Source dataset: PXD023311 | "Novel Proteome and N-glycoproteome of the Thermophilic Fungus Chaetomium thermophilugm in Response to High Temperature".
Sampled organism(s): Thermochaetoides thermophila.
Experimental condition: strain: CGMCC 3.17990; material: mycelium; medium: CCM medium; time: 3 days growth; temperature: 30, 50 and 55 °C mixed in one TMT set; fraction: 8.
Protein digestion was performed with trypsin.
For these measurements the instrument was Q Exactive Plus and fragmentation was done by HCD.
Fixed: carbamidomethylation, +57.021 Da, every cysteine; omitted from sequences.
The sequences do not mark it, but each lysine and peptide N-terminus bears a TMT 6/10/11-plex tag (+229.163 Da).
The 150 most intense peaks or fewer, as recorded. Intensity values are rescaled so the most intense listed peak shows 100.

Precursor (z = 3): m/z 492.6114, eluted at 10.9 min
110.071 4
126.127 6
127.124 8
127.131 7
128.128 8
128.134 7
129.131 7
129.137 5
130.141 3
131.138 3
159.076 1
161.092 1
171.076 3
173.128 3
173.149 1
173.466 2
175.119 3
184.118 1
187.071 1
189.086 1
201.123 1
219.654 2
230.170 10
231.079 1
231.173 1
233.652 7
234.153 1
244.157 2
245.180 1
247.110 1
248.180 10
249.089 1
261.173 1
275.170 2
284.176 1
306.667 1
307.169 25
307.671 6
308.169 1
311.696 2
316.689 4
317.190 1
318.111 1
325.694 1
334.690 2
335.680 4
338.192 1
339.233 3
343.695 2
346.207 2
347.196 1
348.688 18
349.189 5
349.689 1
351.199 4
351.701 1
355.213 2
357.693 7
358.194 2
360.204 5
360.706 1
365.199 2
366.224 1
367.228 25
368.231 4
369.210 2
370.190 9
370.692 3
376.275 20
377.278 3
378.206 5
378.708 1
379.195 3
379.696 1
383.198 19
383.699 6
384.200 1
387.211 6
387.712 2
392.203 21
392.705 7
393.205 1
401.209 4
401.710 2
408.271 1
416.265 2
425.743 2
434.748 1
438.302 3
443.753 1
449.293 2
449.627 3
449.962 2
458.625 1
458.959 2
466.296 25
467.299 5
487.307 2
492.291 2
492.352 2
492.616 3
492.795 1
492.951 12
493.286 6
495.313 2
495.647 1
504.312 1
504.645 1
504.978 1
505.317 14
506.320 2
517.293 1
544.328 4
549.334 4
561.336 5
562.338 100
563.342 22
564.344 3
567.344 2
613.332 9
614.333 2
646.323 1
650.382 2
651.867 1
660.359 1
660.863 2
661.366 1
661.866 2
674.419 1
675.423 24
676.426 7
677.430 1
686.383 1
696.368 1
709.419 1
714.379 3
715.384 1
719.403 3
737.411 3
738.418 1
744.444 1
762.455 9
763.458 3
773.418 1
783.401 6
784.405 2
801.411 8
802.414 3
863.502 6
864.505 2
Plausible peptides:
* HVM(ox)TSIGEK | near certain
Calculated monoisotopic mass: 1474.8219 Da; Precursor mass error: -6.5 ppm; Protein match: Calmodulin (CTHT_0067840, G0SGW8); Protein's organism: Chaetomium thermophilum; Observed mass: 1474.812 Da
Identified fragments:
* 376.28 = y1
* 505.32 = y2
* 562.34 = y3
* 675.42 = y4
* 762.46 = y5
* 863.50 = y6
* 367.23 = b1
* 184.12 = b1++
* 466.30 = b2
* 233.65 = b2++
* 613.33 = b3
* 307.17 = b3++
* 714.38 = b4
* 357.69 = b4++
* 801.41 = b5
* 401.21 = b5++
* 487.31 = y2-H2O
* 244.16 = y2-H2O++
* 544.33 = y3-H2O
* 744.44 = y5-H2O
* 549.33 = b3-CH4SO
* 650.38 = b4-CH4SO
* 696.37 = b4-H2O
* 348.69 = b4-H2O++
* 737.41 = b5-CH4SO
* 783.40 = b5-H2O
* 392.20 = b5-H2O++
* 339.23 = a1
* 438.30 = a2
* 686.38 = a4
* 773.42 = a5
* 492.62 = precursor+++
* 738.42 = precursor++
* 159.08 = internal-GE-CO
* 161.09 = internal-TS-CO
* 171.08 = internal-TS-H2O
* 173.13 = internal-SI-CO
* 187.07 = internal-GE
* 189.09 = internal-TS
* 201.12 = internal-SI
* 231.08 = internal-M(ox)T-H2O
* 247.11 = internal-VM(ox)
* 249.09 = internal-M(ox)T
* 110.07 = imm. H
* 230.17 = whole tag
* 126.13 = reporter ion
* 127.12 = reporter ion
* 127.13 = reporter ion
* 128.13 = reporter ion
* 128.13 = reporter ion
* 129.13 = reporter ion
* 129.14 = reporter ion
* 130.14 = reporter ion
* 131.14 = reporter ion
* 231.17 = whole tag isotope
* 234.15 = b2++ isotope
* 307.67 = b3++ isotope
* 349.19 = b4-H2O++ isotope
* 349.69 = b4-H2O++ 2nd isotope
* 358.19 = b4++ isotope
* 368.23 = b1 isotope
* 377.28 = y1 isotope
* 392.71 = b5-H2O++ isotope
* 393.21 = b5-H2O++ 2nd isotope
* 401.71 = b5++ isotope
* 467.30 = b2 isotope
* 506.32 = y2 isotope
* 563.34 = y3 isotope
* 564.34 = y3 2nd isotope
* 614.33 = b3 isotope
* 676.43 = y4 isotope
* 677.43 = y4 2nd isotope
* 715.38 = b4 isotope
* 763.46 = y5 isotope
* 784.41 = b5-H2O isotope
* 802.41 = b5 isotope
* 864.51 = y6 isotope